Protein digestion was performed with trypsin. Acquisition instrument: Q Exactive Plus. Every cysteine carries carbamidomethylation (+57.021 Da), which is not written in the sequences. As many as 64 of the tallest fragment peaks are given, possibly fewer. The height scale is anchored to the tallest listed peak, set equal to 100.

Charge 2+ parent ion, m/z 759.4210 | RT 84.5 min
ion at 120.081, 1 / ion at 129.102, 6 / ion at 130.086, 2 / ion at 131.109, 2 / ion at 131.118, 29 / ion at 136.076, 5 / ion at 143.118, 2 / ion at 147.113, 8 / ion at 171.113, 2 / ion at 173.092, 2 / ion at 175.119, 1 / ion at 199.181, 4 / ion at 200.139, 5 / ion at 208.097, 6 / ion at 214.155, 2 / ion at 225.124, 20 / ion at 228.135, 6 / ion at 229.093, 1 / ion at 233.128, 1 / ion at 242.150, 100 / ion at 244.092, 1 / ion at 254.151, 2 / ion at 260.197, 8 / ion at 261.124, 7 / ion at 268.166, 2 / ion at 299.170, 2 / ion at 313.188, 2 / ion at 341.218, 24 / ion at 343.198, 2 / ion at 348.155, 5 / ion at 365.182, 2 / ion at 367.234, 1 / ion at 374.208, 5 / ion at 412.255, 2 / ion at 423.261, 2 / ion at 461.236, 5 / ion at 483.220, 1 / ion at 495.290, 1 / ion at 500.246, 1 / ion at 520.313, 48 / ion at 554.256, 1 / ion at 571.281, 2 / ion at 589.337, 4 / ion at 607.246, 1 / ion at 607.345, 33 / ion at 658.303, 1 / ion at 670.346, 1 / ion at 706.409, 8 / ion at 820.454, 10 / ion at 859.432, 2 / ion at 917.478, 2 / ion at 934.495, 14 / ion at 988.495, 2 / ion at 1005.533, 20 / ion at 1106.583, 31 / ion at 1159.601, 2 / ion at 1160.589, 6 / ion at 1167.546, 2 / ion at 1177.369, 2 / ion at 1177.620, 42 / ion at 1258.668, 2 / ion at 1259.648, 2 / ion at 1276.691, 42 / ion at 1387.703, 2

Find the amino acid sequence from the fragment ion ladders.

Precursor m/z 759.4210 at 2+ works out to 1516.827 Da neutral mass.

y ladder from the C-terminus, baseline water + proton = 19.018:
y1 147.113: +128.095 = K
y2 260.197: +113.084 = L/I
y3 423.261: +163.064 = Y
y4 520.313: +97.052 = P
y5 607.345: +87.032 = S
y6 706.409: +99.064 = V
y7 820.454: +114.045 = N
y8 934.495: +114.041 = N
y9 1005.533: +71.038 = A
y10 1106.583: +101.050 = T
y11 1177.620: +71.037 = A
y12 1276.691: +99.071 = V
Difference between MH+ and the last y ion: 241.14 = a gap, perhaps L/I + Q

b ladder, starting at 1.007 for a proton, read from the N-terminus:
b2 242.150: +241.143 = a gap, perhaps L/I + Q
b3 341.218: +99.068 = V
b4 412.255: +71.037 = A

So far the sequence reads <241.143>VATANNVSPYLK, with masses in place of the unread parts. I and L are not distinguished.

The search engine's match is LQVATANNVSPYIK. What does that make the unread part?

241.143 = LQ (calculated 241.143)
The whole peptide comes to 1516.825 Da, against 1516.827 measured.

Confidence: 0.99
Peak assignments: 129.10 [y1-H2O+], 130.09 [y1-NH3+], 136.08 [immonium Y], 143.12 [internal VA-CO], 147.11 [y1+], 171.11 [internal VA], 173.09 [internal AT], 200.14 [internal QV-CO], 214.16 [a2+], 225.12 [b2-NH3+], 228.14 [internal QV], 229.09 [internal NN], 233.13 [internal PY-CO], 242.15 [b2+], 260.20 [y2+], 261.12 [internal PY], 299.17 [internal QVA], 341.22 [b3+], 343.20 [internal VATA], 348.16 [internal SPY], 374.21 [internal PYI], 412.26 [b4+], 423.26 [y3+], 461.24 [internal SPYI], 495.29 [b5-H2O+], 520.31 [y4+], 589.34 [y5-H2O+], 607.35 [y5+], 706.41 [y6+], 820.45 [y7+], 917.48 [y8-NH3+], 934.50 [y8+], 1005.53 [y9+], 1106.58 [y10+], 1159.60 [y11-H2O+], 1160.59 [y11-NH3+], 1177.62 [y11+], 1258.67 [y12-H2O+], 1276.69 [y12+]